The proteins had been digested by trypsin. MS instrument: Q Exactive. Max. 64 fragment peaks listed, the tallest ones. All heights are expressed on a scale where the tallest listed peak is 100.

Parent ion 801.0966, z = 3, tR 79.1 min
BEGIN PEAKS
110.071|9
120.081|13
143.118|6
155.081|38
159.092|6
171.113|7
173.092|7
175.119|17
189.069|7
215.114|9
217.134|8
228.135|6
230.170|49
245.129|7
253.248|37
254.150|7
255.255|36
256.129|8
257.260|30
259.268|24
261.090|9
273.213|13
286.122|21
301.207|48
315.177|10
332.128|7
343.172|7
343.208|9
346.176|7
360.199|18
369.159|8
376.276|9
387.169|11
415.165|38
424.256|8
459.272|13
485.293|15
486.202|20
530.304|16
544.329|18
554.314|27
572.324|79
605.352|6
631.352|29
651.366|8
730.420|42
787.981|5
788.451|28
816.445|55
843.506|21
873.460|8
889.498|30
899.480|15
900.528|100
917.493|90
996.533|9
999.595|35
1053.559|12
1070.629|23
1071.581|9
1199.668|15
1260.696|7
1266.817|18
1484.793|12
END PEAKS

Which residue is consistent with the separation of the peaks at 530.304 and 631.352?
Delta = 101.048; match: threonine (T) (residue mass 101.048).

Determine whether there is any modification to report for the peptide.
Yes, the following: a TMT 6/10/11-plex tag on the N-terminus.

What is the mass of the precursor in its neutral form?
The value is 2400.268 Da, the product of (m/z − 1.00728) and 3.

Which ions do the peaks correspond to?
175.119 = y1 +R, 360.199 = y4 +GAG, 459.272 = y5 +V, 530.304 = y6 +A, 631.352 = y7 +T, 730.420 = y8 +V, 843.506 = y9 +I, 900.528 = y10 +G, 999.595 = y11 +V, 1070.629 = y12 +A, 1199.668 = y13 +E, 1484.793 = y16 +PGM, 301.207 = b1 +[TMT6plex]-A, 485.293 = b3 +PS, 572.324 = b4 +S, 816.445 = b6 +PF, 917.493 = b7 +T, 215.114 = y2-NH3, 343.172 = y4-NH3, 554.314 = b4-H2O, 651.366 = b5-H2O, 899.480 = b7-H2O, 996.533 = b8-H2O, 1053.559 = b9-H2O, 273.213 = a1, 544.329 = a4, 788.451 = a6, 889.498 = a7, 143.118 = internal AV-CO, 155.081 = internal PG, 171.113 = internal AV, 173.092 = internal TA, 189.069 = internal GM, 217.134 = internal PF-CO, 228.135 = internal AVG, 245.129 = internal PF, 256.129 = internal TPG, 261.090 = internal ME, 286.122 = internal PGM, 332.128 = internal MEA, 346.176 = internal PFT, 387.169 = internal TPGM, 415.165 = internal PGME, 486.202 = internal PGMEA, 120.081 = imm. F, 230.170 = tag ion

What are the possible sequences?
- [TMT6plex]-APSSPFTPGMEAVGIVTAVGAGR | 0.99

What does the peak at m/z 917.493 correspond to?
m/z: 917.493 | Ion: b7 | Description: the first 7 residues (APSSPFT), charge 1+

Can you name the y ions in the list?
y1, y4, y5, y6, y7, y8, y9, y10, y11, y12, y13 and y16.